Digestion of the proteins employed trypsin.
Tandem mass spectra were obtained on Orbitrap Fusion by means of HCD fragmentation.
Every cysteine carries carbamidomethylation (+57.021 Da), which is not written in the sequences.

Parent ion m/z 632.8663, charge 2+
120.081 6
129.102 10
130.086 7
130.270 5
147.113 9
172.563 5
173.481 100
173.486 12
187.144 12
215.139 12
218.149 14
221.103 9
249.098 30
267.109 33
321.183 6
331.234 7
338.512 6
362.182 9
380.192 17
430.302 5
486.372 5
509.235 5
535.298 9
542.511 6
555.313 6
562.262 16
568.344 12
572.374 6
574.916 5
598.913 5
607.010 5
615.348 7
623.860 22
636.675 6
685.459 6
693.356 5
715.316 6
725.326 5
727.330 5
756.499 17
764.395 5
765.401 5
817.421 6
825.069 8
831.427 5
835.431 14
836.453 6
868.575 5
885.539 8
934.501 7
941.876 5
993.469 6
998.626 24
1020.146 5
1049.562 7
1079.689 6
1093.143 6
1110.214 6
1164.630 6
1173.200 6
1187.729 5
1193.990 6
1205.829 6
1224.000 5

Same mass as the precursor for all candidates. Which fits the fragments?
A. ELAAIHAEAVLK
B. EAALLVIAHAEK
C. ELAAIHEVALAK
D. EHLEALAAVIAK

Choose D, EHLEALAAVIAK. Ion types: b and y; matched: 4 for A, 2 for B, 6 for C and 17 for D.

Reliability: 99%
Fragment annotation:
- b2, 267.109
- b2-H2O, 249.098
- y10, 998.626
- p-H2O^2+, 623.860
- b3, 380.192
- y8, 756.499
- b5-H2O, 562.262
- b8, 835.431
- y2, 218.149
- y11^2+, 568.344
- y1-H2O, 129.102
- b3-H2O, 362.182
- y1, 147.113
- y9, 885.539
- b9, 934.501
- y3, 331.234
- y1-NH3, 130.086
- b8-H2O, 817.421
- y6, 572.374
- y7, 685.459
- b4, 509.235
- y4, 430.302
- b6, 693.356
- b7, 764.395